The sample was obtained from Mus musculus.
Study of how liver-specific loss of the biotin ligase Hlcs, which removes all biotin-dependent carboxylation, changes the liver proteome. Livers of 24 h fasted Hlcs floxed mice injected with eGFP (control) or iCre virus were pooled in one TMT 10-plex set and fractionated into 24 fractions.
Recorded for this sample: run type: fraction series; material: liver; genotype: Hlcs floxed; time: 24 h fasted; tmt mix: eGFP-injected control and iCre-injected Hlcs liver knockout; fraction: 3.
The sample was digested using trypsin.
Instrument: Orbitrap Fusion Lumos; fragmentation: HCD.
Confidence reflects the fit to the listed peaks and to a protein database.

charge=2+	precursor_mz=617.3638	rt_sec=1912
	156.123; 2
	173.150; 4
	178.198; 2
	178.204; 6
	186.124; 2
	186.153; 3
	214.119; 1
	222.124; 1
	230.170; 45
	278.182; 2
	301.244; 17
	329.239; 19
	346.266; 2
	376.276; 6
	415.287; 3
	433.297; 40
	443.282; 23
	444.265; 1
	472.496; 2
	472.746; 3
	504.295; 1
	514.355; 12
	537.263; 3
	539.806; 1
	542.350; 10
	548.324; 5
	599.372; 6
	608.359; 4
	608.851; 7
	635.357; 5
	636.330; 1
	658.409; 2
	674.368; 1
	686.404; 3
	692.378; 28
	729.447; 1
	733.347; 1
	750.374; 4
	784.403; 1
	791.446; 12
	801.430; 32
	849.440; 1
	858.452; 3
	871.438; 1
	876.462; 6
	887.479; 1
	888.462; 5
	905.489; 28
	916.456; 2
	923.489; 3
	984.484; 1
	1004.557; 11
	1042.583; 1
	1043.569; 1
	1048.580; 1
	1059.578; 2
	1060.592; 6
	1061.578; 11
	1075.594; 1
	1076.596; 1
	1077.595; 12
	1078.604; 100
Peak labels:
376.276 → y1 +K(+229.16)
433.297 → y2 +G
548.324 → y3 +D
635.357 → y4 +S
692.378 → y5 +G
791.446 → y6 +V
905.489 → y7 +N
329.239 → b1 +(+229.16)-V
443.282 → b2 +N
542.350 → b3 +V
599.372 → b4 +G
686.404 → b5 +S
801.430 → b6 +D
858.452 → b7 +G
674.368 → y5-H2O
887.479 → y7-H2O
888.462 → y7-NH3
784.403 → b6-NH3
301.244 → a1
415.287 → a2
514.355 → a3
658.409 → a5
608.359 → p-H2O²⁺
608.851 → p-NH3²⁺
186.124 → NV-CO internal
214.119 → NV internal
230.170 → whole tag
Interpretation: (+229.16)-VNVGSDGK(+229.16)
Estimated confidence: firm, 99%
Also possible: n/a
Modifications: a TMT 6/10/11-plex tag on the N-terminus and a TMT 6/10/11-plex tag on K8
Elemental formula: C47[13C]8H94N12[15N]2O17
Precursor error: +0.0 ppm
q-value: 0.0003